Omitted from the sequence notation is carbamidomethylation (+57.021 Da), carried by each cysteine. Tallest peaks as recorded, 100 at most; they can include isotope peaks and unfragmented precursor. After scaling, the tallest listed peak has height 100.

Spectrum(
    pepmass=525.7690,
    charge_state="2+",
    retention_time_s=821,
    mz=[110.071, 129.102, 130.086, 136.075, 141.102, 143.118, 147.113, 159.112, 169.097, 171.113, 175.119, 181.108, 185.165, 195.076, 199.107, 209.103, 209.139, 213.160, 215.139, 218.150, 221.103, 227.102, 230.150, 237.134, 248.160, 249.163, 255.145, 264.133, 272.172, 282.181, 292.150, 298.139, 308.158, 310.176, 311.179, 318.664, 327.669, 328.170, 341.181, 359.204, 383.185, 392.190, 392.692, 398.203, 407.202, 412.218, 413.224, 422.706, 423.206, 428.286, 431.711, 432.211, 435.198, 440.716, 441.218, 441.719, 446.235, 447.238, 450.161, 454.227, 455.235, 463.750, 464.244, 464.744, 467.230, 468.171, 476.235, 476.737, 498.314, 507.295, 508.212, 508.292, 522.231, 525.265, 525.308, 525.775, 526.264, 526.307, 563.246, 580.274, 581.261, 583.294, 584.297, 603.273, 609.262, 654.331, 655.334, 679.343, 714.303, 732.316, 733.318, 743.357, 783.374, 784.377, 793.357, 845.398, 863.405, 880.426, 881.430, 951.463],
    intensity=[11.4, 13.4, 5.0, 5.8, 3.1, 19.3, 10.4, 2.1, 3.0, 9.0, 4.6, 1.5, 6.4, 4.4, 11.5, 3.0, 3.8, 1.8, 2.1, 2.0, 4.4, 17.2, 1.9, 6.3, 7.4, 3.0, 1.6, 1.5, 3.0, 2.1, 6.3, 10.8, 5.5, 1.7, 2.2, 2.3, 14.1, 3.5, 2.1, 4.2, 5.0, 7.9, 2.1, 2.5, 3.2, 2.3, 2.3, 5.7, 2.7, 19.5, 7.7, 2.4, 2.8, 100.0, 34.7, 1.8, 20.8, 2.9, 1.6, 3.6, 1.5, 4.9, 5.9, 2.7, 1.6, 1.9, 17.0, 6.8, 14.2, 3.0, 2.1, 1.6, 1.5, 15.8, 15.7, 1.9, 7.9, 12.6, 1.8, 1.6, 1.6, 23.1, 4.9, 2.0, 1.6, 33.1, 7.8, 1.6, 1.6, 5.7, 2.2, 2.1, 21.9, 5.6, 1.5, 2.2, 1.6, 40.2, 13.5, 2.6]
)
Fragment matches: imm H = 110.071, internal-AP-CO = 141.102, a2+ = 143.118, internal-AP = 169.097, b2+ = 171.113, y1+ = 175.119, internal-AH-CO = 181.108, internal-PE-CO = 199.107, internal-AH = 209.103, internal-PE = 227.102, y2-NH3+ = 255.145, y2+ = 272.172, y5++ = 292.150, internal-APE = 298.139, y6-H2O++ = 318.664, y6++ = 327.669, y6++ iso1 = 328.170, y3+ = 359.204, y7-H2O++ = 383.185, y7++ = 392.190, y7++ iso1 = 392.692, y8-H2O++ = 431.711, y8-H2O++ iso1 = 432.211, internal-PEAH = 435.198, y8++ = 440.716, y8++ iso1 = 441.218, y8++ iso2 = 441.719, y4+ = 446.235, y4+ iso1 = 447.238, y9-H2O++ = 467.230, y9++ = 476.235, y9++ iso1 = 476.737, internal-PEAHS = 522.231, y5+ = 583.294, y5+ iso1 = 584.297, internal-PEAHSS = 609.262, y6+ = 654.331, y6+ iso1 = 655.334, y7+ = 783.374, y7+ iso1 = 784.377, y8-NH3+ = 863.405, y8+ = 880.426, y8+ iso1 = 881.430, y9+ = 951.463
Candidates, best first:
1. VAPEAHSSPR 0.99
PTMs: none
Precursor error: -1.9 ppm
Backbone bonds with an ion: 9 of 9
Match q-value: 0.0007
Neutral mass: 1049.523 Da
Order taken from the database: none

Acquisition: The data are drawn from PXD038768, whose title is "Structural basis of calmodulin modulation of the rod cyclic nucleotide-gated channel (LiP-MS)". Origin (species): Bos taurus. Conditions of this sample: material: rod outer segment membranes. Cleavage enzyme: trypsin. Data were collected with HCD fragmentation on Orbitrap Exploris 480.